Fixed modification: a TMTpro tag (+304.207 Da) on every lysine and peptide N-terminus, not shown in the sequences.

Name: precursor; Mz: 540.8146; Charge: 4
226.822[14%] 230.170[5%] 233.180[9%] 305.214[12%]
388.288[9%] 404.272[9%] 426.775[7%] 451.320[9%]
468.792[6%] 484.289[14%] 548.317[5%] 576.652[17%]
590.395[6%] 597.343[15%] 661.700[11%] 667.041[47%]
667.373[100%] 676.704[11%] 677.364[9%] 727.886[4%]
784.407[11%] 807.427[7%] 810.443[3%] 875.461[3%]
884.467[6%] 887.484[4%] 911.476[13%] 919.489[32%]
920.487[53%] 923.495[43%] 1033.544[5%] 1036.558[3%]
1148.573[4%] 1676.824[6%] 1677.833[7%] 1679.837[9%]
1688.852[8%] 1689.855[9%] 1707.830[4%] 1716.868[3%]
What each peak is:
- 305.21: cleaved tag
- 404.27: y4 2+
- 426.78: b2 2+
- 451.32: y1
- 468.79: y5 2+
- 484.29: b3 2+
- 548.32: b4 2+
- 590.40: y2-NH3
- 597.34: y7 2+
- 677.36: b6 2+
- 727.89: b7 2+
Matches:
- KDDQEETVRK: 0.99
Mods: only the fixed ones
Molecular formula: C74[13C]21H161N19[15N]6O30
Explained intensity: 17%
Backbone bonds with an ion: 7 of 9
Measured neutral mass: 2159.229 Da

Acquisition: The protease here was trypsin. Recorded on Orbitrap Fusion Lumos.